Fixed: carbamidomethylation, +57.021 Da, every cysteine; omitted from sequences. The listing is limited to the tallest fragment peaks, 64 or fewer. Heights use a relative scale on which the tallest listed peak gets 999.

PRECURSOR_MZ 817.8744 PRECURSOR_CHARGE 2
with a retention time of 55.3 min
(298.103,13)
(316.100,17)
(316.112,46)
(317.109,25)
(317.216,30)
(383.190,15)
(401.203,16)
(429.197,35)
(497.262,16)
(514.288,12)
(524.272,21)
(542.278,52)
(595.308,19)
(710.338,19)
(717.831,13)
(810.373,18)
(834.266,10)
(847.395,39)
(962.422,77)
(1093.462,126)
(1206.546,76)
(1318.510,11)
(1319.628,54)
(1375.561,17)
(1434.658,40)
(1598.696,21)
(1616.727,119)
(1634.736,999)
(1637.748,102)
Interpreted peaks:
ion	m/z
y3	317.216
y5	595.308
y6	710.338
y7	847.395
y8	962.422
y9	1093.462
y10	1206.546
y11	1319.628
y12	1434.658
y12 2+	717.831
b3	316.112
b4	429.197
b5	542.278
b3-H2O	298.103
b5-H2O	524.272
a4	401.203
a5	514.288
parent	1634.736
Sequences that fit:
1. EADLLMDHDYDGIK | 0.99
Modified residues: none
Formula: C70H107N17O26S
Precursor error: +3.0 ppm
Bond coverage: 9 of 13
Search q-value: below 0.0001
Order taken from the database: E1-A2, Y10-D11, G12-K14

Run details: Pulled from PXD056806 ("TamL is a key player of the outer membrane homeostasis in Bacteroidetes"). Taxon: Flavobacterium johnsoniae. The study asks what the TamA-like lipoprotein TamL does in the Bacteroidota Flavobacterium johnsoniae, using an IPTG-controlled TamL depletion strain. Cells were grown with IPTG (TamL expressed) or without it (TamL depleted), and outer membrane fractions and outer membrane vesicles were compared by label-free proteomics, with lipidomics and pull-downs as further analyses. Recorded for this sample: medium: CYE medium. Proteins were digested with trypsin. Recorded on timsTOF Pro.